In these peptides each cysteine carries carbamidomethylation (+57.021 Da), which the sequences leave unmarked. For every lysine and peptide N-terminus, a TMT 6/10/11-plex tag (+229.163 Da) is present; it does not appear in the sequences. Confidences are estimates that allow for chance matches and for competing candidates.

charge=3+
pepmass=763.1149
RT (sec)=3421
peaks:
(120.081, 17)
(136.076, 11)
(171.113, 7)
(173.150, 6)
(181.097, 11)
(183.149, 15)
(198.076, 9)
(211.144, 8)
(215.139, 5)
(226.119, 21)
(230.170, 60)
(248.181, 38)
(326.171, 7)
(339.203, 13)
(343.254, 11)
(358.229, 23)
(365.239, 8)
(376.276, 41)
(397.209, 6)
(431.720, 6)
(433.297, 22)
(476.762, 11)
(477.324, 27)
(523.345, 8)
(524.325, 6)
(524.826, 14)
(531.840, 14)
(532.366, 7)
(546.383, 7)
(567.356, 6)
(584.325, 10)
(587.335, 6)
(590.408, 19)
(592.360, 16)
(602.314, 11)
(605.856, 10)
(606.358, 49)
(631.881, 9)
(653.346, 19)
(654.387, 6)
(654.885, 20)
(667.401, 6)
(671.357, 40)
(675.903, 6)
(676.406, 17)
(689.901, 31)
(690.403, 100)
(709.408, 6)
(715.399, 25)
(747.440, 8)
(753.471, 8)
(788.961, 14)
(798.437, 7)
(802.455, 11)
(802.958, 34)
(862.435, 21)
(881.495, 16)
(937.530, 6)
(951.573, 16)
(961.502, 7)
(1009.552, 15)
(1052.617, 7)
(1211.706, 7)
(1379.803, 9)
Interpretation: QPESPLQLLTPTYITK
Confidence in the match: 99%
Also possible: n/a
Modified residues: only the fixed ones
Formula: C100[13C]8H177N21[15N]2O30
Calculated mass: 2286.3241 Da
Mass error: -0.5 ppm
Intensity explained: 31%
Bond coverage: 11 of 15
Protein match: Sentrin-specific protease 8 (Senp8, Q5FVJ8)
Location: 182-197
Species: Rattus norvegicus
Peak annotations: 136.076 Imm-Y, 230.170 intact tag, 339.203 internal-PLQ, 358.229 b1, 376.276 y1, 477.324 y2, 584.325 b3, 590.408 y3, 653.346 b4-H2O, 671.357 b4, 753.471 y4, 881.495 b6, 951.573 y6, 1009.552 b7, 1052.617 y7
Looks chimeric with: WADLM[Oxidation]VVAPLDANTLGK, 3+, precursor 763.43. Ions: 433.297 y2, 546.383 y3, 602.314 b3, 715.399 b4, 862.435 b5, 961.502 b6

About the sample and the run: Organism(s): Rattus norvegicus. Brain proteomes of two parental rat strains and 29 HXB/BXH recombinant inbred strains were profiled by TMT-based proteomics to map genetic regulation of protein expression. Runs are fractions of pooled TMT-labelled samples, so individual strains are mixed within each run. Sample details: material: whole brain. The digest was prepared with trypsin. Spectra were acquired by HCD fragmentation; the instrument was Orbitrap Fusion.